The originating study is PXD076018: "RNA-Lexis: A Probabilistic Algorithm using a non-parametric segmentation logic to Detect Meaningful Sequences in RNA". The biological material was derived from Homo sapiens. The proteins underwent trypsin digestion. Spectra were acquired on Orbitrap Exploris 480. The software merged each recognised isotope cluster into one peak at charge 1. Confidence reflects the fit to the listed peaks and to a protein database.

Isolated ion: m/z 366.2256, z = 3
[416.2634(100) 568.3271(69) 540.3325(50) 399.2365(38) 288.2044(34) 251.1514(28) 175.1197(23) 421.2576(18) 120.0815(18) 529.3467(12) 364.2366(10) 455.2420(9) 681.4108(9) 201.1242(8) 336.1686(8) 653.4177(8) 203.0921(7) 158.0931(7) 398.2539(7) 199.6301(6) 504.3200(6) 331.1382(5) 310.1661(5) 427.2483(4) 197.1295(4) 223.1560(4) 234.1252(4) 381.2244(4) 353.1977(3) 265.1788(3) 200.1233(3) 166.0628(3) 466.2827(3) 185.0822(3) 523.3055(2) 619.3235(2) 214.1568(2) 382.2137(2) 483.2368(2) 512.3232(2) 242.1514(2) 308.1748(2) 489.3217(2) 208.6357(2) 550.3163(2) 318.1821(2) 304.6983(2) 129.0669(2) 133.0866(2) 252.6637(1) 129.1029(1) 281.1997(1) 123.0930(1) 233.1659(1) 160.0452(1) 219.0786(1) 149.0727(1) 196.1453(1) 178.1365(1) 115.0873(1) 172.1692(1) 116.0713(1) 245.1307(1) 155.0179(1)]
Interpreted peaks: y1 +R at 175.12 | y2 +I at 288.20 | y3 +Q at 416.26 | y3 2+ at 208.64 | y4 +I at 529.35 | y4 2+ at 265.18 | b2 +LH at 251.15 | b3 +L at 364.24 | b4 +G at 421.26 | b5 +F at 568.33 | b6 +I at 681.41 | y1-NH3 at 158.09 | y3-H2O at 398.25 | y3-NH3 at 399.24 | y3-NH3 2+ at 200.12 | y4-NH3 at 512.32 | b5-H2O at 550.32 | a2 at 223.16 | a5 at 540.33 | a6 at 653.42 | internal IQ-CO at 214.16 | internal IQ at 242.15 | internal HLG at 308.17 | internal LGF at 318.18 | internal HLGF at 455.24 | F immonium at 120.08
Likeliest peptide: LHLGFIQIR - confident, 99%
Chemical formula: C52H85N15O11
Calculated monoisotopic mass: 1095.6553 Da
Precursor error: -0.3 ppm
Share of listed intensity explained: 81%
Backbone bonds with an ion: 7 of 8
Protein: Putative RNA-binding protein Luc7-like 1 (LUC7L, Q9NQ29)
Residues: 214-222
Organism: Homo sapiens
Measured neutral mass: 1095.655 Da
Order taken from the database: L1-H2